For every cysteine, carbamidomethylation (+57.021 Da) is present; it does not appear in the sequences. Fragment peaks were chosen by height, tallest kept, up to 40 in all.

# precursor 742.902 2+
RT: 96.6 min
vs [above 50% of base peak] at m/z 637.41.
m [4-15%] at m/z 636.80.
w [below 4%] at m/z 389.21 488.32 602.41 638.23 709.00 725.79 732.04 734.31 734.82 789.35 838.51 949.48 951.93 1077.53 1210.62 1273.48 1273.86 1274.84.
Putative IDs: {"LVPVQCWNVLTR": "highly likely"}
Modifications: only the fixed ones | Formula: C67H109N19O17S | Calculated monoisotopic mass: 1483.7970 Da | Matched intensity: 14% | Cleavages seen: 4 of 11 | Protein: Uncharacterized protein (AB1Y20_010594, A0AB34IRV4) | Protein positions: 198-209 | Species: Prymnesium parvum
Ions assigned: y10++ at 636.80, prec-NH3++ at 734.82, y5 at 602.41, y4 at 488.32, y3 at 389.21

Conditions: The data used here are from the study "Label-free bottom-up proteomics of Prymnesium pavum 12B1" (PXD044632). Sample from Prymnesium parvum. Recorded for this sample: strain: 12B1; material: lyophilized cell pellet; extract: tryptic peptides (urea/SDS lysate). Digest: trypsin. Mass spectrometer Orbitrap Fusion, fragmentation CID. The fragment scans are low resolution (about ±0.5 m/z).